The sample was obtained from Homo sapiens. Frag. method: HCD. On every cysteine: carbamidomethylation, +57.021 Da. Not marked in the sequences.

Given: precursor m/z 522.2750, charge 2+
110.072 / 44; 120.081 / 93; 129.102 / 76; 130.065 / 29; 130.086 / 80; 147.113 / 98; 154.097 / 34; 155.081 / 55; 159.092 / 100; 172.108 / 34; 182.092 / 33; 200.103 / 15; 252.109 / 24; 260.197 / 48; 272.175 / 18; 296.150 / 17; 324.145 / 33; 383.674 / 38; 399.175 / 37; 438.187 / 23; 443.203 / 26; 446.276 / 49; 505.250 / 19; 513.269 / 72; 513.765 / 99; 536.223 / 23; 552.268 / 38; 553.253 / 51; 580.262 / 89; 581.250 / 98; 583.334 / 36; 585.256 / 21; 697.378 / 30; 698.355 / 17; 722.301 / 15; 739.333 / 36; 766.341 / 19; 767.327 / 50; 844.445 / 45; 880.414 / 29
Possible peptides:
* QAFNHWLK, 99%
Modifications: none; Calculated monoisotopic mass: 1042.5348 Da; Precursor mass error: +0.6 ppm; Explained intensity: 81%; Cleavages seen: 6 of 7; Source protein: Geranylgeranyl pyrophosphate synthase (GGPS1, O95749)
Assigned peaks: y(1) (147.113), y(2) (260.197), y(3) (446.276), y(4) (583.334), y(5) (697.378), y(6) (844.445), b(2) (200.103), y(1)-H2O (129.102), y(1)-NH3 (130.086), b(2)-H2O (182.092), b(4)-H2O (443.203), b(5)-H2O (580.262), b(5)-NH3 (581.250), b(6)-H2O (766.341), b(6)-NH3 (767.327), b(6)-H2O²⁺ (383.674), b(7)-NH3 (880.414), a(2) (172.108), parent-H2O²⁺ (513.269), parent-NH3²⁺ (513.765), int NH (252.109), int HW-CO (296.150), int HW (324.145), int FNH (399.175), int NHW (438.187), int FNHW (585.256), Imm-H (110.072), Imm-F (120.081), Imm-W (159.092)